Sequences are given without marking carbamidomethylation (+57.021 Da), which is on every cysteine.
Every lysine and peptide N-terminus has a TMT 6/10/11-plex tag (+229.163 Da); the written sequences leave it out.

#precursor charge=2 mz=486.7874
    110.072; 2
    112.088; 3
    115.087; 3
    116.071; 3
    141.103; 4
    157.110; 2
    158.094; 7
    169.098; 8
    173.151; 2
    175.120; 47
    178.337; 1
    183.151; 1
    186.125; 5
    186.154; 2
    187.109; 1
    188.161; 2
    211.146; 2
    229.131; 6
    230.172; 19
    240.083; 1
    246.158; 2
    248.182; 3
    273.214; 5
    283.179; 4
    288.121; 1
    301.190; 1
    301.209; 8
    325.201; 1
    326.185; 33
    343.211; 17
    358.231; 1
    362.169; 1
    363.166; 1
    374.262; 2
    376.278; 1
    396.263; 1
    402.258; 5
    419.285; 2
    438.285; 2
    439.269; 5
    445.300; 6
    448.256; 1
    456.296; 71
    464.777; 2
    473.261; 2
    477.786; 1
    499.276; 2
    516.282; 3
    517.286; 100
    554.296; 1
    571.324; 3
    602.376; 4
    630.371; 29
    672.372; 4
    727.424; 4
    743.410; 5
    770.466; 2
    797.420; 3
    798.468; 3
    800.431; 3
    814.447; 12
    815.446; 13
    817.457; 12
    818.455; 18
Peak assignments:
| m/z | ion |
|---|---|
| 112.088 | immonium R-NH3 |
| 141.103 | int(PA-CO) |
| 157.110 | y1-H2O |
| 158.094 | y1-NH3 |
| 169.098 | int(PA) |
| 175.120 | y1 |
| 183.151 | int(IP-CO) |
| 211.146 | int(IP) |
| 229.131 | y2-NH3 |
| 230.172 | tag ion |
| 246.158 | y2 |
| 273.214 | a1 |
| 301.209 | b1 |
| 325.201 | y3-H2O |
| 326.185 | y3-NH3 |
| 343.211 | y3 |
| 402.258 | a2 |
| 438.285 | y4-H2O |
| 439.269 | y4-NH3 |
| 456.296 | y4 |
| 477.786 | parent-H2O²⁺ |
| 499.276 | b3-H2O |
| 517.286 | b3 |
| 602.376 | a4 |
| 630.371 | b4 |
| 672.372 | y6 |
| 727.424 | b5 |
| 770.466 | a6 |
| 798.468 | b6 |
Candidate: AESIPAR (confidence 90%)
Molecular formula: C39[13C]4H74N11[15N]O13 | Calculated monoisotopic mass: 971.5603 Da | Precursor error: -0.0 ppm | Bonds covered: 5 of 6 | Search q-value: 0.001 | Protein's organism: Rattus norvegicus | Measured neutral mass: 971.560 Da

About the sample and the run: The study covers Homo sapiens and Rattus norvegicus. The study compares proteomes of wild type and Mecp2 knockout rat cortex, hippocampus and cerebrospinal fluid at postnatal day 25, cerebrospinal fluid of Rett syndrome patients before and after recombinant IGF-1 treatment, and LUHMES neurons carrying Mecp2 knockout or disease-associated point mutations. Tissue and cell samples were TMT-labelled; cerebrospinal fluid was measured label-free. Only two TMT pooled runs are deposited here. The sample was digested using trypsin. Instrument and fragmentation method: Orbitrap Fusion Lumos, HCD.